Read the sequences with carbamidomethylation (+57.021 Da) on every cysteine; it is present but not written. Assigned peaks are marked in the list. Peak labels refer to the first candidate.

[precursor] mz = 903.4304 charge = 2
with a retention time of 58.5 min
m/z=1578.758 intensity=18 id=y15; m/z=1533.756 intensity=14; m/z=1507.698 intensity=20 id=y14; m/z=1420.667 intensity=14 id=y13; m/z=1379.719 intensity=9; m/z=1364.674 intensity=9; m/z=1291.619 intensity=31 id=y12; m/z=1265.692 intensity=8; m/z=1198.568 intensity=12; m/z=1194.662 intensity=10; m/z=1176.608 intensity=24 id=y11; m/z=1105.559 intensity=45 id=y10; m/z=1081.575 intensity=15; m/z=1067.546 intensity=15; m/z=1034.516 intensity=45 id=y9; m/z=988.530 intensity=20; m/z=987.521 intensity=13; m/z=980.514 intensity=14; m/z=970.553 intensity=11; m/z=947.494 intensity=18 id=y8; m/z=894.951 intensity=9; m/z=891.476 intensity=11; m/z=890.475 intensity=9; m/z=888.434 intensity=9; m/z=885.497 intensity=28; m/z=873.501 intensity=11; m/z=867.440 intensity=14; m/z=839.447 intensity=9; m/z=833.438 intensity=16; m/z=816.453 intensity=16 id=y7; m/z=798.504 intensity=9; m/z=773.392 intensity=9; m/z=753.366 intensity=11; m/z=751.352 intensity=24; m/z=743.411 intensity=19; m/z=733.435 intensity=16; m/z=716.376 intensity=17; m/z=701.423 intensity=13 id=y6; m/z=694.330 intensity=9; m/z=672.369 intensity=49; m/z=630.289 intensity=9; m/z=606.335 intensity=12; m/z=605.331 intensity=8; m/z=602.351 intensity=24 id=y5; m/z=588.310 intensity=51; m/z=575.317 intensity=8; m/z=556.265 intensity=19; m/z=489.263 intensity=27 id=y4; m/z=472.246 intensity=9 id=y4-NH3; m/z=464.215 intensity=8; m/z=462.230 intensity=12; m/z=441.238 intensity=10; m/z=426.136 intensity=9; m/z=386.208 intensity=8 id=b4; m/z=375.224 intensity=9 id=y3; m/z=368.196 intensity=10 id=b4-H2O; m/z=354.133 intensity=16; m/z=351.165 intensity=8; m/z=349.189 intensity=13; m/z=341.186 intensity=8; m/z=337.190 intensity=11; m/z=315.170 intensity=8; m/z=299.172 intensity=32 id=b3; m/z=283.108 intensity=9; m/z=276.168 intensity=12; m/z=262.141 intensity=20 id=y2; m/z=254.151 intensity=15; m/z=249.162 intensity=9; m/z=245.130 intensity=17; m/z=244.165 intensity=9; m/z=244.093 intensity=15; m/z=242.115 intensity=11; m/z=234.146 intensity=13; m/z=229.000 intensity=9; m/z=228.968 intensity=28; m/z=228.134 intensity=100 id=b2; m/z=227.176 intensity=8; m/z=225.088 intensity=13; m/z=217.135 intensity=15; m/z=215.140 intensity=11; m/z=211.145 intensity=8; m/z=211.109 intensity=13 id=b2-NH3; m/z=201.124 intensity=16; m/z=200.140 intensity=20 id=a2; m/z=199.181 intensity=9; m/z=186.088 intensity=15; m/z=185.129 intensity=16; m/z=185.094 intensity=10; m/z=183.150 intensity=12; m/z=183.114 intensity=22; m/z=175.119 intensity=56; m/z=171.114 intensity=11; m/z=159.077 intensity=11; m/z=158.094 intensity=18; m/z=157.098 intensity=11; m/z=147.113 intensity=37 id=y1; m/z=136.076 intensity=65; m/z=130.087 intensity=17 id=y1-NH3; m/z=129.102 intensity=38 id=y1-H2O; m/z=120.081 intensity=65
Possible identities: {"LNASEDAASMDVLNLDK": 0.99}
Chemical formula: C74H124N20O30S
Monoisotopic mass: 1804.8513 Da
Bonds covered: 15 of 16
Precursor neutral mass: 1804.846 Da
Order not fixed by the main ion series: L1-N2

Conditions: Conditions of this sample: organism: Metallosphaera javensis and Candidatus Micrarchaeota ARM-1; material: whole cells; treatment: co-culture with symbiont ARM-1. Proteins were cut into peptides with trypsin. Note that the data were acquired on Orbitrap Exploris 480 with HCD fragmentation.